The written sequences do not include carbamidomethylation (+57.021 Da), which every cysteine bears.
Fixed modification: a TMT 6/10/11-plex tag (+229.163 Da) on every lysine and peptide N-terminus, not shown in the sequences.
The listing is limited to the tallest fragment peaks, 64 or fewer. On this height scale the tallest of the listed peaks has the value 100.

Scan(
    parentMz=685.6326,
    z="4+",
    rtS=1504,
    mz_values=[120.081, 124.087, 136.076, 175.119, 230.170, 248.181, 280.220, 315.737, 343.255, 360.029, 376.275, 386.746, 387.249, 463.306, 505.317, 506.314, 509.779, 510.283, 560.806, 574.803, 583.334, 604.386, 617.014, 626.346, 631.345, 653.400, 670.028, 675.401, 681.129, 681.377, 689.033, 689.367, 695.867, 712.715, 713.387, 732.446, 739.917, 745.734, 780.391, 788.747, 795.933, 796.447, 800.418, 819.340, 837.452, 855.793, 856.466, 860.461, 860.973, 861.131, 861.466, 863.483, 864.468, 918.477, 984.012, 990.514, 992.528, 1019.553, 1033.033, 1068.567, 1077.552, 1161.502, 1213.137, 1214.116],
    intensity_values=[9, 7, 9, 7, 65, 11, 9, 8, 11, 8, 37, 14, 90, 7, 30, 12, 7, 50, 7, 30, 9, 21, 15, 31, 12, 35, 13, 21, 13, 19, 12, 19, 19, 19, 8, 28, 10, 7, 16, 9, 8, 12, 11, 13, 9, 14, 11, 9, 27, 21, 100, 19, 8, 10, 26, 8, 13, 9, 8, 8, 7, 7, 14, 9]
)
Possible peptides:
1. KADMDELEKEMGAVEK: 99%
Modified residues: only the fixed ones
Monoisotopic mass: 2738.5006 Da
Mass error: +0.3 ppm
Share of listed intensity explained: 58%
Bond coverage: 12 of 15
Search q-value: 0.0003
Protein match: Structural maintenance of chromosomes protein (SMC1, Q8AWB7)
Protein positions: 330-345
Organism: Gallus gallus
Observed mass: 2738.501 Da
Order not shown by the fragments: K1-D3, M4-D5
Fragment assignments:
  376.28 y1
  505.32 y2
  604.39 y3
  732.45 y5
  863.48 y6
  992.53 y7
  675.40 y8^2
  739.92 y9^2
  860.97 y11^2
  984.01 y13^2
  387.25 b3^2
  1019.55 b5
  510.28 b5^2
  574.80 b6^2
  631.35 b7^2
  695.87 b8^2
  583.33 b9^3
  626.35 b10^3
  670.03 b11^3
  689.03 b12^3
  1068.57 b13^2
  712.72 b13^3
  745.73 b14^3
  788.75 b15^3
  681.13 precursor-H2O^4
  681.38 precursor-NH3^4
  230.17 intact tag
  689.37 b12^3+i

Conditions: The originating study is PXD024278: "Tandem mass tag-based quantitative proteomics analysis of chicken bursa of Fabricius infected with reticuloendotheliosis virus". The sample was taken from Gallus gallus. Sample details: strain: specific-pathogen-free chicken; material: bursa of Fabricius; fraction: 8. The digestion used trypsin. Instrument: Q Exactive Plus, HCD.